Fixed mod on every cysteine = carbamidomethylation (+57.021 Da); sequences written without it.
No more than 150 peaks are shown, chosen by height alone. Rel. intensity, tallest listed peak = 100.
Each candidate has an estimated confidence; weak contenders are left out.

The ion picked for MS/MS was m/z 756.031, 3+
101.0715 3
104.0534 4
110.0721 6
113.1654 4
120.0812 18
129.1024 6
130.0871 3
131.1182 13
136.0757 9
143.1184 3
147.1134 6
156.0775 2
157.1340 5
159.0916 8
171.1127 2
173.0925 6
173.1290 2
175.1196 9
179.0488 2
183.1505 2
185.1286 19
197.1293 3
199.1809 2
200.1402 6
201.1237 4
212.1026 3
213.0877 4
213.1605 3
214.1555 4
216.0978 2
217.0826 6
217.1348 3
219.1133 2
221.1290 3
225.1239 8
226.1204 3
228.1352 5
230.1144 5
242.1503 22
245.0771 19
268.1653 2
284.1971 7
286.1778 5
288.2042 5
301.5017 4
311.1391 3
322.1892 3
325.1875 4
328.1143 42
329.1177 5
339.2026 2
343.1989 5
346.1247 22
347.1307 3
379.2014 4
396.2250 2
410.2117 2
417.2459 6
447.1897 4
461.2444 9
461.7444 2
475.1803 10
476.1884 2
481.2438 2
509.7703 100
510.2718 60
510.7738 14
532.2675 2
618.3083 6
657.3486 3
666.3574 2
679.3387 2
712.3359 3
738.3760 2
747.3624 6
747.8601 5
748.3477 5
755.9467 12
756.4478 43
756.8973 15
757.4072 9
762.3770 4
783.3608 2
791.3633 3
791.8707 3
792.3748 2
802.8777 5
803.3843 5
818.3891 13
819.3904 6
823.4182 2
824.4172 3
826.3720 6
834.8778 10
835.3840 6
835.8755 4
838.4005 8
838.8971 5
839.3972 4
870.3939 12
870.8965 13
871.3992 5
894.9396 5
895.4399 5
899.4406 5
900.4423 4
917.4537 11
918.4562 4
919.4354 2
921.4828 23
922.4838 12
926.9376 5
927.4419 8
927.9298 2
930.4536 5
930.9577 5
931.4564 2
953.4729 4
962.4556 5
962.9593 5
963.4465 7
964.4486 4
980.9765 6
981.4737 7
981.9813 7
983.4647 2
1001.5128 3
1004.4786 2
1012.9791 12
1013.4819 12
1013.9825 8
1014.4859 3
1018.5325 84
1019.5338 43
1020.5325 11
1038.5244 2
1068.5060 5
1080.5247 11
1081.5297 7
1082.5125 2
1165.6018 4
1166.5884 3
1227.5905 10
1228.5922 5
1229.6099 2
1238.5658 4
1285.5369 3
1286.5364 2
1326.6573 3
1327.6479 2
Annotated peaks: 175.12 -> y1+ | 288.20 -> y2+ | 417.25 -> y3+ | 532.27 -> y4+ | 679.34 -> y5+ | 826.37 -> y6+ | 963.45 -> y7+ | 1238.57 -> y9+ | 791.36 -> y12++ | 834.88 -> y13++ | 870.39 -> y14++ | 926.94 -> y15++ | 962.46 -> y16++ | 1012.98 -> y17++ | 242.15 -> b2+ | 343.20 -> b3+ | 762.38 -> y6-CH4SO+ | 899.44 -> y7-CH4SO+ | 802.88 -> y13-CH4SO++ | 838.40 -> y14-CH4SO++ | 894.94 -> y15-CH4SO++ | 930.45 -> y16-CH4SO++ | 980.98 -> y17-CH4SO++ | 1068.51 -> y18-NH3++ | 225.12 -> b2-NH3+ | 325.19 -> b3-H2O+ | 396.23 -> b4-H2O+ | 214.16 -> a2+ | 268.17 -> internal TAL-H2O | 286.18 -> internal TAL | 101.07 -> Q immonium | 104.05 -> M immonium | 110.07 -> H immonium | 120.08 -> F immonium | 791.87 -> y12++ isotope | 792.37 -> y12++ 2nd isotope | 803.38 -> y13-CH4SO++ isotope | 835.38 -> y13++ isotope | 838.90 -> y14-CH4SO++ isotope | 839.40 -> y14-CH4SO++ 2nd isotope | 870.90 -> y14++ isotope | 871.40 -> y14++ 2nd isotope | 895.44 -> y15-CH4SO++ isotope | 900.44 -> y7-CH4SO+ isotope | 927.44 -> y15++ isotope | 930.96 -> y16-CH4SO++ isotope | 931.46 -> y16-CH4SO++ 2nd isotope | 962.96 -> y16++ isotope | 964.45 -> y7+ isotope | 981.47 -> y17-CH4SO++ isotope | 981.98 -> y17-CH4SO++ 2nd isotope | 1013.48 -> y17++ isotope | 1013.98 -> y17++ 2nd isotope | 1014.49 -> y17++ 3rd isotope
Best hit: LQTALASSQQFQHM(+15.99)FDELR - 0.90
Modified residues: oxidation on M14
Chemical formula: C98H152N28O32S
Explained intensity: 27%
Protein's organism: Gallus gallus

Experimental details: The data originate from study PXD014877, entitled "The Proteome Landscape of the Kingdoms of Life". enzyme=trypsin. Instrument = Q Exactive; fragmentation = HCD.